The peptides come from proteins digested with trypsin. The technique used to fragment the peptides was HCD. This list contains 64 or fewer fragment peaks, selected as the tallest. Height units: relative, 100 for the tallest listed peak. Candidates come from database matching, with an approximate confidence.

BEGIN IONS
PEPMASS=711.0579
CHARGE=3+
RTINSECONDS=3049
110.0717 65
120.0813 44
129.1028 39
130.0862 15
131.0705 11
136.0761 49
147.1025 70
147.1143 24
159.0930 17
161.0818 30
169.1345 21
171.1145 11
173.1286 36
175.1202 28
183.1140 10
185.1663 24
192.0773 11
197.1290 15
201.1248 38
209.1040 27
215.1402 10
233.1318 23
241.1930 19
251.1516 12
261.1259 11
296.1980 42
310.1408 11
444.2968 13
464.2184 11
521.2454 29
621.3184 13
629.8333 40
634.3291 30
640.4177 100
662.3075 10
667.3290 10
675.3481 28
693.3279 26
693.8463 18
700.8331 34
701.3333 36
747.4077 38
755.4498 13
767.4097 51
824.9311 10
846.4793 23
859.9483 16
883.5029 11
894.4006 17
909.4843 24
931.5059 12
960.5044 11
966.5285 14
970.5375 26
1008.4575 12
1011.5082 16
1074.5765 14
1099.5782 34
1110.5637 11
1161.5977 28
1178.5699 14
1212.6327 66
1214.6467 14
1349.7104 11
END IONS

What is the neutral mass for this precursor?
The neutral mass is 2130.152 Da, from (m/z − 1.00728) × 3.

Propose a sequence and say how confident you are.
LSLVANPSHLESQDPVVLGR (confidence 0.99)

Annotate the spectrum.
y1 175.1202, y4 444.2968, y6 640.4177, y7 755.4498, y8 883.5029, y9 970.5375, y10 1099.5782, y14^2 767.4097, y16^2 859.9483, y17^2 909.4843, b2 201.1248, b2-H2O 183.1140, b3-H2O 296.1980, a2 173.1286, immonium H 110.0717

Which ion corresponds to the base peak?
The peak at m/z 640.4177 is the ion y6, which here means the last 6 residues (PVVLGR), charge 1+.

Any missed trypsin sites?
No missed cleavages.

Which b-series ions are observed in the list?
b2.